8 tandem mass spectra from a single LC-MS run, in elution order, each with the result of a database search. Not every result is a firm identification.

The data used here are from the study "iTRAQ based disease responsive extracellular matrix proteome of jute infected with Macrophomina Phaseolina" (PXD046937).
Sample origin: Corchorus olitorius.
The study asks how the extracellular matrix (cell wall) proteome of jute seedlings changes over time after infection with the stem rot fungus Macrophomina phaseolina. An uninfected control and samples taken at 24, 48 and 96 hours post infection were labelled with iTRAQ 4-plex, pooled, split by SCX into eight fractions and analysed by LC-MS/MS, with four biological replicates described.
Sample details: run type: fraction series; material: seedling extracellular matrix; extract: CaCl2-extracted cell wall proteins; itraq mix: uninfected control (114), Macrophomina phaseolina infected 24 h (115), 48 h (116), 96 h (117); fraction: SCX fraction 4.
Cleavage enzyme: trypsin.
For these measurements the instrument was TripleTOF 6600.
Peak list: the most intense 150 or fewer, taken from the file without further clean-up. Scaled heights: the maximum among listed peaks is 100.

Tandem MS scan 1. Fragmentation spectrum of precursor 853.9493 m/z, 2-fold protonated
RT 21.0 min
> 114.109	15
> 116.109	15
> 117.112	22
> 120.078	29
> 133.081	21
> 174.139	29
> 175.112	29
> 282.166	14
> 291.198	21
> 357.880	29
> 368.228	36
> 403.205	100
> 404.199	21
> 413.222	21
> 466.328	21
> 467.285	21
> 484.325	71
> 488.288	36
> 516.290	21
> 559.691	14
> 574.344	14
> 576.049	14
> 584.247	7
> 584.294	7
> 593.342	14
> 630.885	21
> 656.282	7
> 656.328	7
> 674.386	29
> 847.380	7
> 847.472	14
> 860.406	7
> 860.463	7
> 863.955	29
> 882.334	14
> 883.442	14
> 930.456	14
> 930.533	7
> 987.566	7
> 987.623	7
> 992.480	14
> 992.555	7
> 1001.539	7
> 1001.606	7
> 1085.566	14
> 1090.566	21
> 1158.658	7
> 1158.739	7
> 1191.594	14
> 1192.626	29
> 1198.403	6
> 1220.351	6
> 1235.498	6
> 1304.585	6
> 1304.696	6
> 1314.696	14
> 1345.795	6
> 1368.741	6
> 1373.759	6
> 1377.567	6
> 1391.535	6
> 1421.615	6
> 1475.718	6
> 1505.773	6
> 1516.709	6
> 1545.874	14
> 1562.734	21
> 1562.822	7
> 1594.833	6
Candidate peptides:
1. (itraq4)-GSNITGADFTDVPLR 0.90
Monoisotopic mass: 1705.8757 Da
Mass error: +4.9 ppm
From protein: Pentapeptide repeat-containing protein (COLO4_25481, A0A1R3I282)
Position in protein: 180-194
Assignments: 403.21 -> b3 | 484.33 -> y4 | 368.23 -> y3-NH3 | 120.08 -> F immonium | 174.14 -> a1 | 117.11 -> tag reporter | 516.29 -> b4 | 1090.57 -> y10 | 114.11 -> tag reporter | 116.11 -> tag reporter | 847.47 -> y7 | 1191.59 -> y11 | 1304.70 -> y12 | 1505.77 -> y14

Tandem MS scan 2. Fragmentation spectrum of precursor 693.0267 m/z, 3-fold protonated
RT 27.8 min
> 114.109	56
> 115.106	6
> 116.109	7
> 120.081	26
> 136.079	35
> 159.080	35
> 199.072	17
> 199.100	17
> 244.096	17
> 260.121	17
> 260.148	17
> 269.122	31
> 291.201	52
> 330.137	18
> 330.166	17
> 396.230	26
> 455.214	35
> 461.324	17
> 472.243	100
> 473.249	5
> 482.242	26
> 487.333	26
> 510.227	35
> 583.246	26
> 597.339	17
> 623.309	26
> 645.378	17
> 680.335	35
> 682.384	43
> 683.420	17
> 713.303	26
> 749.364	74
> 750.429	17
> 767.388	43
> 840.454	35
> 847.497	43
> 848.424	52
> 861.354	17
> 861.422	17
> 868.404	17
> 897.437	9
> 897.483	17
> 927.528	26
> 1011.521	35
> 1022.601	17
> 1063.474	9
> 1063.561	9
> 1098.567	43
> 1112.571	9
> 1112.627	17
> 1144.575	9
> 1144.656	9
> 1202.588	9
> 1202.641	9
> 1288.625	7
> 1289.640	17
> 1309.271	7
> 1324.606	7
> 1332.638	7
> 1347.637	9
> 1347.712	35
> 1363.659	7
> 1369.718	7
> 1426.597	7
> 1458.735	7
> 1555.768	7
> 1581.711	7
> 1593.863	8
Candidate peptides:
1. (itraq4)-DYSIGSVLSGGGSAPLPEAR 0.90
Monoisotopic mass: 2076.0609 Da
Mass error: -1.3 ppm
From protein: Glycoside hydrolase, family 3 (COLO4_16331, A0A1R3JI51)
Position in protein: 69-88
Assignments: 472.24 -> y4 | 749.36 -> b6-H2O | 114.11 -> tag reporter | 848.42 -> b7-H2O | 682.38 -> y6 | 1098.57 -> y12 | 455.21 -> y4-NH3 | 510.23 -> b3 | 680.34 -> b5 | 840.45 -> y8 | 1011.52 -> y11 | 482.24 -> a3 | 623.31 -> b4 | 897.48 -> y9 | 116.11 -> tag reporter | 115.11 -> tag reporter | 473.25 -> y4 isotope

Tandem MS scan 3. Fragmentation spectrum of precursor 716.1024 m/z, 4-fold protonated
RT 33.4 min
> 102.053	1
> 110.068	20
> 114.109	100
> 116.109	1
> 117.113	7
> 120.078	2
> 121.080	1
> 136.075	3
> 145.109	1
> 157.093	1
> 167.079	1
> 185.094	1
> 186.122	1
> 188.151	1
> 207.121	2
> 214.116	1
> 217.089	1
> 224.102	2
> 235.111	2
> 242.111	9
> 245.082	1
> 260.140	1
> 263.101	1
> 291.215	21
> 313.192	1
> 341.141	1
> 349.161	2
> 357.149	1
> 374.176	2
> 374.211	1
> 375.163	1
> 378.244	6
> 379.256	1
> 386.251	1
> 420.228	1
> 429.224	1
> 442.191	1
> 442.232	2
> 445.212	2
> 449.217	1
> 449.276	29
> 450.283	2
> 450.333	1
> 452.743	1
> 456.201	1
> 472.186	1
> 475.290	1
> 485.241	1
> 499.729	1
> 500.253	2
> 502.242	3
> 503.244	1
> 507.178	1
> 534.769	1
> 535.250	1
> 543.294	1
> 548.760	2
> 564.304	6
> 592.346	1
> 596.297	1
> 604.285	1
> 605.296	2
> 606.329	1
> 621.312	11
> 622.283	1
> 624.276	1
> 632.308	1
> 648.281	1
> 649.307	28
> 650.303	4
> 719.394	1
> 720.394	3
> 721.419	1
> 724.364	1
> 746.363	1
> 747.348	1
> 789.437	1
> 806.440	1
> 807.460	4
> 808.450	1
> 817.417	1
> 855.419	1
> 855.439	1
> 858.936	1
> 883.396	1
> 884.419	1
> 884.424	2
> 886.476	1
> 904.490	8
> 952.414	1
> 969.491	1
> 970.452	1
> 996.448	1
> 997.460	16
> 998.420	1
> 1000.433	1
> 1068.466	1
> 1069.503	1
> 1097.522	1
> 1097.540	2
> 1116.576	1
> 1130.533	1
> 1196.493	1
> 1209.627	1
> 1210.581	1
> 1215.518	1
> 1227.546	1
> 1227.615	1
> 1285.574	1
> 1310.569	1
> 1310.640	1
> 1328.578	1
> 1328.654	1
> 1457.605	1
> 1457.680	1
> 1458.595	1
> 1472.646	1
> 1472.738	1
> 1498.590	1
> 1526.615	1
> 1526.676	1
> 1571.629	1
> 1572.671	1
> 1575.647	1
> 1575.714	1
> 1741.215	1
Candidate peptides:
1. (itraq4)-DYLTSRDVEWEESADLMEVASK(itraq4) 0.55
2. (itraq4)-NNAGFPHNVIFDEDEIPSGVDASK(itraq4) isolated at M+1 0.15
The fragments do not clearly separate these candidates.
Assignments (best match): 114.11 -> tag reporter | 449.28 -> y3 | 291.22 -> y1 | 904.49 -> y7-NH3 | 117.11 -> tag reporter | 378.24 -> y2 | 136.08 -> Y immonium | 450.28 -> y3 isotope | 374.18 -> LME internal | 145.11 -> tag ion | 260.14 -> b1 | 116.11 -> tag reporter | 452.74 -> y7-NH3 2+ | 724.36 -> b5 | 808.45 -> y6 | 884.42 -> y14 2+ | 1069.50 -> y17 2+

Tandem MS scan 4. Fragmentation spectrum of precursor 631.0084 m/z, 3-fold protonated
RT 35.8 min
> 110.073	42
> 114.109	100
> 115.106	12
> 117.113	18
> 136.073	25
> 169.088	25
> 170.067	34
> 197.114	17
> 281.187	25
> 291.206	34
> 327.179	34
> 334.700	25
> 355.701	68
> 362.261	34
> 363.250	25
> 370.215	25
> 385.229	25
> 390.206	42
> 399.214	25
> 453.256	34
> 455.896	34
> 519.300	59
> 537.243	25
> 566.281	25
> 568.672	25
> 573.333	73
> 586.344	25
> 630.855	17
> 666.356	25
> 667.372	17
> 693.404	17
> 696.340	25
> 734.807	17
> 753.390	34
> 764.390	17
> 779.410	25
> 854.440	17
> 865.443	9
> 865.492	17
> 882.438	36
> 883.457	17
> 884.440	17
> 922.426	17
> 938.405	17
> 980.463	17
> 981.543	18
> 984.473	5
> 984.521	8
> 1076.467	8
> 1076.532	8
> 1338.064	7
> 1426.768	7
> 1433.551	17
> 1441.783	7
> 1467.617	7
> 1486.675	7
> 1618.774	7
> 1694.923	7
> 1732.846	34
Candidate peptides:
1. (itraq4)-SLIDHSIVESFGGGGK(itraq4) 0.90
Monoisotopic mass: 1890.0091 Da
Mass error: -3.0 ppm
From protein: Glycoside hydrolase, family 32 (COLO4_30663, A0A1R3H7F2)
Position in protein: 514-529
Assignments: 114.11 -> tag reporter | 573.33 -> b4 | 355.70 -> b5 2+ | 519.30 -> y5 | 110.07 -> H immonium | 390.21 -> b6-H2O 2+ | 882.44 -> y8 | 753.39 -> y7 | 399.21 -> b6 2+ | 666.36 -> y6 | 779.41 -> b6-H2O | 117.11 -> tag reporter | 115.11 -> tag reporter

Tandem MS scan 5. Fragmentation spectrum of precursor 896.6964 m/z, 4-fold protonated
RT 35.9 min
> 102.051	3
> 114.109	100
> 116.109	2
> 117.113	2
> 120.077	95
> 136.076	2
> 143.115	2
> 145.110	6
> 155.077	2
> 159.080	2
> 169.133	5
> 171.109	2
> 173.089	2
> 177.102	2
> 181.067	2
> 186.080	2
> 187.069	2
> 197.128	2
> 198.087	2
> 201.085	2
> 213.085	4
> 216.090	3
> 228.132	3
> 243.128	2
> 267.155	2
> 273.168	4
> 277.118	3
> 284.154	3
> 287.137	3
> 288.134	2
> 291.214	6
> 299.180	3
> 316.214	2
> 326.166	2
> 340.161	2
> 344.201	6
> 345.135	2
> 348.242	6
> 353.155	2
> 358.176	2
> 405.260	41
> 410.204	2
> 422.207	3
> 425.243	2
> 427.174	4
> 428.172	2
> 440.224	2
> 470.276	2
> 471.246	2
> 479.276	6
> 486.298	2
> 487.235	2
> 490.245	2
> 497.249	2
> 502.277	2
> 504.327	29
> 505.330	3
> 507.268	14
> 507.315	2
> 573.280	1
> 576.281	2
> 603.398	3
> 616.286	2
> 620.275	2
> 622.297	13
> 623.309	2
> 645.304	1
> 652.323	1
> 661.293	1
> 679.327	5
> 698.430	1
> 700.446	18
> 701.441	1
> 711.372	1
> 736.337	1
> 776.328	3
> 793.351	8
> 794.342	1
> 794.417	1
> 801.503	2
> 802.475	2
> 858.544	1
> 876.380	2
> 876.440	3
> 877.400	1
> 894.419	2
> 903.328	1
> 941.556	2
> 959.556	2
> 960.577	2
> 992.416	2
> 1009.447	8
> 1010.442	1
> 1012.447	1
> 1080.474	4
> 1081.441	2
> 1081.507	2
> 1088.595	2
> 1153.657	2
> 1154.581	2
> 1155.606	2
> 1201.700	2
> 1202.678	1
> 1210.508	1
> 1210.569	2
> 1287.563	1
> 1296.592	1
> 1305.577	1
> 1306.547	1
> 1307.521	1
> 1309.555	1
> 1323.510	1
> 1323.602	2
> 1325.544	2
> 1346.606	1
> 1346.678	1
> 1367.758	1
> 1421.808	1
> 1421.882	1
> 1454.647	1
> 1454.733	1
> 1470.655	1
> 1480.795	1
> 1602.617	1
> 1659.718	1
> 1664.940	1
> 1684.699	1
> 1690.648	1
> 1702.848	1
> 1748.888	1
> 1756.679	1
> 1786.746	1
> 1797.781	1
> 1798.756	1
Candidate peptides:
1. (itraq4)-QAYNGNTDAEGGFESGAVATANILETGTPVVGGK(itraq4) 0.90
Monoisotopic mass: 3582.7682 Da
Mass error: -3.3 ppm
From protein: 23 kDa subunit of oxygen evolving system of photosystem II (COLO4_29888, A0A1R3HCQ1)
Position in protein: 151-184
Assignments: 114.11 -> tag reporter | 405.26 -> y3 | 504.33 -> y4 | 700.45 -> y6 | 507.27 -> b3 | 291.21 -> y1 | 479.28 -> a3 | 344.20 -> b2 | 348.24 -> y2 | 145.11 -> tag ion | 273.17 -> b1 | 287.14 -> TAN internal | 228.13 -> GAV internal | 603.40 -> y5 | 505.33 -> y4 isotope | 876.38 -> b7-NH3 | 1201.70 -> y11 | 1088.60 -> y10 | 136.08 -> Y immonium | 316.21 -> a2 | 941.56 -> y9-H2O | 116.11 -> tag reporter | 490.25 -> b3-NH3 | 117.11 -> tag reporter | 801.50 -> y7 | 959.56 -> y9 | 661.29 -> b5-NH3

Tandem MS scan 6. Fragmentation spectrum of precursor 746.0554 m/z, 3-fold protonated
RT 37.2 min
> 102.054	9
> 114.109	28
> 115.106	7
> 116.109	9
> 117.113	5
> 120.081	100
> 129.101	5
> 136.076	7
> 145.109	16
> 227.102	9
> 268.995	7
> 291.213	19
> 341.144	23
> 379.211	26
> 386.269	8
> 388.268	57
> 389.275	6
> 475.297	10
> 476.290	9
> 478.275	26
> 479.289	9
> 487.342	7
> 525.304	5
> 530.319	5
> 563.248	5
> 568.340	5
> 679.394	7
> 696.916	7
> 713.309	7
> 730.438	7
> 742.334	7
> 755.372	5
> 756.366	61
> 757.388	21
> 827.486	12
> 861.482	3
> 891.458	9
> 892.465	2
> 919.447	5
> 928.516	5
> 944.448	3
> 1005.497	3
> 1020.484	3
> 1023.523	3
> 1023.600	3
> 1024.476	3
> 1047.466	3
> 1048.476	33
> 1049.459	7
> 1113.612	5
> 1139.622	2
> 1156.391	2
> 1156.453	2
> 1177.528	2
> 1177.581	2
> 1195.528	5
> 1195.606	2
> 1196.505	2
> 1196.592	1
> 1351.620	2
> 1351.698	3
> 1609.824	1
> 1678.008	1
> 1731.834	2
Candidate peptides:
1. (itraq4)-YAVYDYEFLTPENVPK(itraq4) 0.99
Monoisotopic mass: 2235.1343 Da
Mass error: +4.5 ppm
From protein: Actin-binding, cofilin/tropomyosin type (COLO4_14850, A0A1R3JQY7)
Position in protein: 60-75
Assignments: 120.08 -> F immonium | 756.37 -> b5 | 388.27 -> y2 | 1048.48 -> b7 | 114.11 -> tag reporter | 379.21 -> b2 | 478.28 -> b3 | 341.14 -> PEN internal | 291.21 -> y1 | 145.11 -> tag ion | 827.49 -> y6 | 102.05 -> E immonium | 227.10 -> PE internal | 116.11 -> tag reporter | 115.11 -> tag reporter | 136.08 -> Y immonium | 487.34 -> y3 | 389.28 -> y2 isotope | 919.45 -> b6 | 928.52 -> y7 | 1195.53 -> b8 | 117.11 -> tag reporter | 1020.48 -> a7 | 1023.60 -> y8-H2O | 1177.53 -> b8-H2O | 1731.83 -> b13-H2O

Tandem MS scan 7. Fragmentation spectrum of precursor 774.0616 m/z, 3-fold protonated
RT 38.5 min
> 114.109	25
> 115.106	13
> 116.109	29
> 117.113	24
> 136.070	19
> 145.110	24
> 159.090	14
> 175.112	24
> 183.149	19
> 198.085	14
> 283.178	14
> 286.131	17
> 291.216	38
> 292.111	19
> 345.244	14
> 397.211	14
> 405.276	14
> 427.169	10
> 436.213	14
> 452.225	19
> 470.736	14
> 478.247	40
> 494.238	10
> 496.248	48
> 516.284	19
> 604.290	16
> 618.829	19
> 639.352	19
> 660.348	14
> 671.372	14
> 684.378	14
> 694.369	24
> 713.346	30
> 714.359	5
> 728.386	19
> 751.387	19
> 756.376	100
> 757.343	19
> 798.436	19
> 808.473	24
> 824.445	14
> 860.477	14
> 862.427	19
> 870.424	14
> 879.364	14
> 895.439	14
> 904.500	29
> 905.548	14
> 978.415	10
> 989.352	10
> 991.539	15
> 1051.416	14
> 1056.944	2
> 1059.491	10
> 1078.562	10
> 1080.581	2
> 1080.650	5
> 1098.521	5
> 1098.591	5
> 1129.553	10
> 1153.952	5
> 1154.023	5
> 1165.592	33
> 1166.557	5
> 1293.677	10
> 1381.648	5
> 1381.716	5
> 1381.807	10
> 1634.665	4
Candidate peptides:
1. (itraq4)-YSTPYLASQSSSPLWYAVR 0.90
Monoisotopic mass: 2319.1657 Da
Mass error: -1.2 ppm
From protein: Purple acid phosphatase (COLO4_15561, A0A1R3JMB4)
Position in protein: 257-275
Assignments: 756.38 -> b5 | 496.25 -> b3 | 478.25 -> b3-H2O | 1165.59 -> y10 | 116.11 -> tag reporter | 904.50 -> y7 | 114.11 -> tag reporter | 117.11 -> tag reporter | 145.11 -> tag ion | 694.37 -> y5 | 991.54 -> y8 | 159.09 -> W immonium | 115.11 -> tag reporter | 1293.68 -> y11 | 1078.56 -> y9

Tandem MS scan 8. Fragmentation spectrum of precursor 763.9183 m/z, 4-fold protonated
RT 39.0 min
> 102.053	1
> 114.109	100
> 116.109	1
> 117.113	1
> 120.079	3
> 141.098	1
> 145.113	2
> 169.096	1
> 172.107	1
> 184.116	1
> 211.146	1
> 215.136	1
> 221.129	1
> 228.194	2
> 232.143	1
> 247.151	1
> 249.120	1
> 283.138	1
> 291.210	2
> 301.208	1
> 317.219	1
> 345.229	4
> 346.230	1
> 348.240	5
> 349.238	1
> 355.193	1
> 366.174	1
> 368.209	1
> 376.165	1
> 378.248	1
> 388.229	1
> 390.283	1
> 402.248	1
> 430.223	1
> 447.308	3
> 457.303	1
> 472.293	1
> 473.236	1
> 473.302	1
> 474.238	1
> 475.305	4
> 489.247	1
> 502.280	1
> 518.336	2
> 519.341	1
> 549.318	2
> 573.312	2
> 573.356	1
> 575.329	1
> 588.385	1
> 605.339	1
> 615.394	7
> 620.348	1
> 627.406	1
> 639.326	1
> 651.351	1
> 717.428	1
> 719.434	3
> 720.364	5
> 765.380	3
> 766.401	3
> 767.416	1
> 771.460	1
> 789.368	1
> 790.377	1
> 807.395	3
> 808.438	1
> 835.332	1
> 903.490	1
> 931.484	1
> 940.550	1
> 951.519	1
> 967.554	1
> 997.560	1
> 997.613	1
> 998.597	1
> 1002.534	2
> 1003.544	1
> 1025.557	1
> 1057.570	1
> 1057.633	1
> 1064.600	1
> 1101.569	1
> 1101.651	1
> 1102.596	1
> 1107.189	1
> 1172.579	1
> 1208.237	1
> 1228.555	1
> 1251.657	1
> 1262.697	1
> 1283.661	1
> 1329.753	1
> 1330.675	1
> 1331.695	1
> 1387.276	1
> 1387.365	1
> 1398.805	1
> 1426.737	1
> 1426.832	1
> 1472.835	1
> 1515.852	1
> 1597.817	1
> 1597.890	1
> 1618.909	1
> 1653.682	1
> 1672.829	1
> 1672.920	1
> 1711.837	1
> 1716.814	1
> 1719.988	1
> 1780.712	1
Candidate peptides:
1. (itraq4)-SLPYDSPGQTFVAFEK(itraq4)PEGVPAVGK(itraq4) 0.90
Monoisotopic mass: 3051.6283 Da
Mass error: +5.2 ppm
From protein: Coatomer subunit gamma (COLO4_25920, A0A1R3HZG6)
Position in protein: 708-732
Assignments: 114.11 -> tag reporter | 615.39 -> y5 | 348.24 -> y2 | 720.36 -> b5 | 345.23 -> b2 | 120.08 -> F immonium | 447.31 -> y3 | 807.40 -> b6 | 291.21 -> y1 | 518.34 -> y4 | 232.14 -> b1 | 620.35 -> AFEK(itraq4) internal | 605.34 -> b4 | 116.11 -> tag reporter | 283.14 -> PGQ internal | 997.56 -> y9 | 117.11 -> tag reporter | 903.49 -> y23 3+ | 1172.58 -> b10-H2O | 519.34 -> y4 isotope | 346.23 -> b2 isotope | 1398.81 -> y11